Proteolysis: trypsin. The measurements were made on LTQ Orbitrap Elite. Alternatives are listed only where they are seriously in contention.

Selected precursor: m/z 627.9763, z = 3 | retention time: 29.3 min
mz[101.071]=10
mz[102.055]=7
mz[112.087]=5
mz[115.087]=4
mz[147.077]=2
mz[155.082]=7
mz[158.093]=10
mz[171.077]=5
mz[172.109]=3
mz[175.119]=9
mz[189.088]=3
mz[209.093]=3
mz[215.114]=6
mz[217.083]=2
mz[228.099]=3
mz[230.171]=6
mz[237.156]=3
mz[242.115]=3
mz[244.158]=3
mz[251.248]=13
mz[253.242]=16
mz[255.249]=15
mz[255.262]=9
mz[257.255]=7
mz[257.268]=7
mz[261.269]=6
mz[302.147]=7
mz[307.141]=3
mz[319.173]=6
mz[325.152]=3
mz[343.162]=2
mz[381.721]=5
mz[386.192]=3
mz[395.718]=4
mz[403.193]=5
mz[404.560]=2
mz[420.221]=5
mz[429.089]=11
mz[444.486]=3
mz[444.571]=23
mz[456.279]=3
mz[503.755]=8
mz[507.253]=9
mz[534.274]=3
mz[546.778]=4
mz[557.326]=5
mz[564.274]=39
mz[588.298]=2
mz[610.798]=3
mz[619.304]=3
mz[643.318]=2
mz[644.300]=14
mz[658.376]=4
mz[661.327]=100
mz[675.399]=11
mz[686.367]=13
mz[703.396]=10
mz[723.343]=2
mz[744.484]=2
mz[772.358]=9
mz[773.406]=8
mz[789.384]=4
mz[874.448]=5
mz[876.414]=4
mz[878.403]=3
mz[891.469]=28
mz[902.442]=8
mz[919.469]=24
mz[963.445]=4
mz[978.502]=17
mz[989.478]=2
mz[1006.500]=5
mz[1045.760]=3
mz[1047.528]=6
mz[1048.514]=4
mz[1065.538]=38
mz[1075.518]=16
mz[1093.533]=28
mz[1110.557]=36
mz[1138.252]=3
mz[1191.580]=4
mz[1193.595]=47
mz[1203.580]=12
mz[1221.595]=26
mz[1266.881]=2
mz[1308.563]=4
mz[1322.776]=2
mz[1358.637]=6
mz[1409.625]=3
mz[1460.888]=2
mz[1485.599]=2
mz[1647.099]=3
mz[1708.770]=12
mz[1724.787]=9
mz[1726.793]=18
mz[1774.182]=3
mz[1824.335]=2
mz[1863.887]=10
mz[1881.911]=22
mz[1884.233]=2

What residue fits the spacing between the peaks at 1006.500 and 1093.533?
Between the peaks lies a gap of 87.033, matching serine (S), for which the residue mass is 87.032.

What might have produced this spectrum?
(tmt)-SRTESESSQPGSTSGR
Posterior probability: 99%

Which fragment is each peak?
imm(Q) = 101.071, imm(E) = 102.055, imm(R-NH3) = 112.087, PG internal = 155.082, y1-NH3 = 158.093, ST-H2O internal = 171.077, y1 = 175.119, ST internal = 189.088, y2-NH3 = 215.114, ES internal = 217.083, whole tag = 230.171, b2 2+ = 237.156, PGS internal = 242.115, y3-NH3 = 302.147, y3 = 319.173, PGST internal = 343.162, y8-H2O 2+ = 386.192, b5 2+ = 395.718, y4-NH3 = 403.193, y4 = 420.221, b2-NH3 = 456.279, b7 2+ = 503.755, y5 = 507.253, b3-NH3 = 557.326, y6 = 564.274, y7-H2O = 643.318, y7-NH3 = 644.300, y7 = 661.327, a4 = 675.399, b4-NH3 = 686.367, b4 = 703.396, b12-NH3 2+ = 723.343, y8-NH3 = 772.358, b5-NH3 = 773.406, y8 = 789.384, y9 = 876.414, a6 = 891.469, b6-NH3 = 902.442, b6 = 919.469, y10 = 963.445, a7 = 978.502, b7-NH3 = 989.478, b7 = 1006.500, a8 = 1065.538, b8-H2O = 1075.518, b8 = 1093.533, a9 = 1193.595, b9-H2O = 1203.580, b9 = 1221.595, y13 = 1308.563, b11-NH3 = 1358.637, y14 = 1409.625, parent = 1881.911

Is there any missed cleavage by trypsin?
Missed after R2; count 1.

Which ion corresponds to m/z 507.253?
The peak at m/z 507.253 comes from y5, that is, the last 5 residues (STSGR), charge 1+.

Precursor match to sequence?
The theoretical m/z is 627.9748, which gives an error of +2.3 ppm.